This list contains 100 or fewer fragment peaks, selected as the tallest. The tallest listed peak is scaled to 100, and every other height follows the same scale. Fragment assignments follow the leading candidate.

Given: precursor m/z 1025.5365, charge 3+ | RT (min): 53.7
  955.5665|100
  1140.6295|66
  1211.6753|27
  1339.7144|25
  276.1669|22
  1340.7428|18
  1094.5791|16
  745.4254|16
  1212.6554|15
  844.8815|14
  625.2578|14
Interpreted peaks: 276.1669 is y2+, 745.4254 is y6+, 955.5665 is y8+, 1140.6295 is y10+, 1211.6753 is y11+, 1339.7144 is y12+, 1094.5791 is b10+
Top candidate: VSGYVDKVFVGENQNVQAGQPLLQIDTR, fairly confident
Mods: none
Elemental formula: C135H216N38O44
Mass error: +1.4 ppm
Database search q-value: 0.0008

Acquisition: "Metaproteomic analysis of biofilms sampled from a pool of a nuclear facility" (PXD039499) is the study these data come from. Recorded for this sample: organism: biofilm bacterial community (Sphingomonas, Caulobacter, Acidovorax); material: biofilm scraped from pool wall; setting: storage pool for radioactive materials in a nuclear facility. Digested with trypsin. The spectra were recorded on Q Exactive HF.